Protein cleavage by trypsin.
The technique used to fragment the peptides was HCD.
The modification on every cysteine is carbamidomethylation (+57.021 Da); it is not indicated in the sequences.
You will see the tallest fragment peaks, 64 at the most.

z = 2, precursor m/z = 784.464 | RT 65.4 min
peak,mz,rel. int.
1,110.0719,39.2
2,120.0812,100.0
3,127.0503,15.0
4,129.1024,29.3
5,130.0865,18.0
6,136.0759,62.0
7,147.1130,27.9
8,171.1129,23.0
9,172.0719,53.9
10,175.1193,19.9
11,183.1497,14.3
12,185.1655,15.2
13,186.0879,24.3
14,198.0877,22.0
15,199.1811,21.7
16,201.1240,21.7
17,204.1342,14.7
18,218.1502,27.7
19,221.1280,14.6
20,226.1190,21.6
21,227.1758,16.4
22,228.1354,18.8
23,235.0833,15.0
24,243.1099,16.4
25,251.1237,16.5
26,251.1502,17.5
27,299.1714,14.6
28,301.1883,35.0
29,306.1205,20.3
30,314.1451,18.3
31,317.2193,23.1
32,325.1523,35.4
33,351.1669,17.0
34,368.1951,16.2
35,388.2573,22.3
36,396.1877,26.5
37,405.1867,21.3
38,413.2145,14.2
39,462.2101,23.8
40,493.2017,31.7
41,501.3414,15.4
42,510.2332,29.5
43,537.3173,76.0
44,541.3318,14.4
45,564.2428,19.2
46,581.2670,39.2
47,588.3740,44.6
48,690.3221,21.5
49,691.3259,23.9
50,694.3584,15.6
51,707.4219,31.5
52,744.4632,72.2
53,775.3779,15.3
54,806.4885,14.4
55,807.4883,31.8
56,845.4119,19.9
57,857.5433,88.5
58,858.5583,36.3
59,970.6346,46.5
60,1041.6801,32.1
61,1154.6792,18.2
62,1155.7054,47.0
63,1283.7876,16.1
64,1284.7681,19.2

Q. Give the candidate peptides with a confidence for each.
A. GNLGANAILGVSLAVAK - firm

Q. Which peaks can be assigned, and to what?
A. 129.10 [y1-H2O], 130.09 [y1-NH3], 147.11 [y1], 172.07 [b2], 201.12 [y2-NH3], 218.15 [y2], 243.11 [int(GAN)], 299.17 [int(NAI)], 314.15 [int(GANA)], 317.22 [y3], 325.15 [b4-NH3], 388.26 [y4], 396.19 [b5-NH3], 413.21 [b5], 501.34 [y5], 510.23 [b6-NH3], 581.27 [b7-NH3], 588.37 [y6], 694.36 [b8-NH3], 744.46 [y8], 857.54 [y9], 970.63 [y10], 1041.68 [y11], 1155.71 [y12], 1283.79 [y14]